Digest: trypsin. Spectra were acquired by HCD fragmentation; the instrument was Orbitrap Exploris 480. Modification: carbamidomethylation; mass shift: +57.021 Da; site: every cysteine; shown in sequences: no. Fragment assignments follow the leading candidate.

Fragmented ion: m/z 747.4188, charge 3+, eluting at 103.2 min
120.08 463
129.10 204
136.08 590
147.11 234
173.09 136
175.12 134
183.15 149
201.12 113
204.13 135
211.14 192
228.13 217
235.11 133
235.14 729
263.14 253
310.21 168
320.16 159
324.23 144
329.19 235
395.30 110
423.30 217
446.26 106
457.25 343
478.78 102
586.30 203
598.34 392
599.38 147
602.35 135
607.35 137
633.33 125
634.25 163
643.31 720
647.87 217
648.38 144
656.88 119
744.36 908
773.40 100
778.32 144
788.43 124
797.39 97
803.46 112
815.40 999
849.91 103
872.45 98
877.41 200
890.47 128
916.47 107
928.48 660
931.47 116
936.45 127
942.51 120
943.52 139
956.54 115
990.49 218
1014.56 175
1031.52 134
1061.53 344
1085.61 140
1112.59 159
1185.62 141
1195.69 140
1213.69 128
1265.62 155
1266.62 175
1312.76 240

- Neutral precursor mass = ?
  Result 2239.235 Da; calc: (m/z − 1.00728) × 3.

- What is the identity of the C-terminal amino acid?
  R = arginine.

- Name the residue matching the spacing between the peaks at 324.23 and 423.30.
  The difference is 99.07, which corresponds to valine (V), residue mass 99.07.

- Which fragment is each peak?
  175.12,y1
329.19,y3
457.25,y5
586.30,y6
643.31,y7
744.36,y8
815.40,y9
928.48,y10
1185.62,y13
211.14,b2
324.23,b3
423.30,b4
478.78,b9²⁺
1213.69,b12
607.35,b12²⁺
1312.76,b13
656.88,b13²⁺
797.39,y9-H2O
1195.69,b12-H2O
598.34,b12-H2O²⁺
183.15,a2
395.30,a4
173.09,int(AT)
201.12,int(TV)
310.21,int(PLV)
633.33,int(PGHEIV)

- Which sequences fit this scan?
  #1 LPLVPGHEIVGTVIATGEGAPGR (0.99)
Another precursor seems to contribute: INSFDQWGVELGK, charge 2, m/z 746.87; its peaks: y1 147.11, y2 204.13, b2 228.13, y4 446.26, y6 602.35, y7 788.43, y11 1265.62